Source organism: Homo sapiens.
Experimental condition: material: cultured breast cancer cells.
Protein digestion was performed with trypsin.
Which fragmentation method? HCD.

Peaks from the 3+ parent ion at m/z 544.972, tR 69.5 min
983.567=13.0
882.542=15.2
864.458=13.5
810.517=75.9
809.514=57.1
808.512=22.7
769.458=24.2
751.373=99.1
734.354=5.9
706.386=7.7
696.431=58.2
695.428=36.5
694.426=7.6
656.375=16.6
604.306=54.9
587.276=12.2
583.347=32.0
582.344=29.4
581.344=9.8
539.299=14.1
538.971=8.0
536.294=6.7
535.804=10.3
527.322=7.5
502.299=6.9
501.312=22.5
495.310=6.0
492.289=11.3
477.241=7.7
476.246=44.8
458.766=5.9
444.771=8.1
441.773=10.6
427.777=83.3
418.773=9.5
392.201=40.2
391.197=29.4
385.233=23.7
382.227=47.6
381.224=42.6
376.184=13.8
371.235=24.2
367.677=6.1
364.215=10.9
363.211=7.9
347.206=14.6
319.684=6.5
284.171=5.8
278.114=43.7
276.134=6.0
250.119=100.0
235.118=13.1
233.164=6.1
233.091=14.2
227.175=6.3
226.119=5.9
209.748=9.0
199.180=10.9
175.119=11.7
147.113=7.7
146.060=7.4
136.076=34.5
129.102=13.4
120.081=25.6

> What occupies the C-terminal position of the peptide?
Arginine, symbol R.

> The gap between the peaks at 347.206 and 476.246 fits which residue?
Peak-to-peak difference 129.040; matches glutamate (E), residue mass 129.043.

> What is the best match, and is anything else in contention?
ERLKELIFQETAR
Confidence: 0.99

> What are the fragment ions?
m/z 120.081: Imm-F
m/z 175.119: y1
m/z 319.684: b5-H2O++
m/z 347.206: y3
m/z 367.677: y6-NH3++
m/z 381.224: b3-H2O
m/z 385.233: b6++
m/z 441.773: b7++
m/z 476.246: y4
m/z 538.971: precursor-H2O+++
m/z 539.299: precursor-NH3+++
m/z 587.276: y5-NH3
m/z 604.306: y5
m/z 656.375: b5
m/z 734.354: y6-NH3
m/z 751.373: y6
m/z 769.458: b6
m/z 864.458: y7
m/z 882.542: b7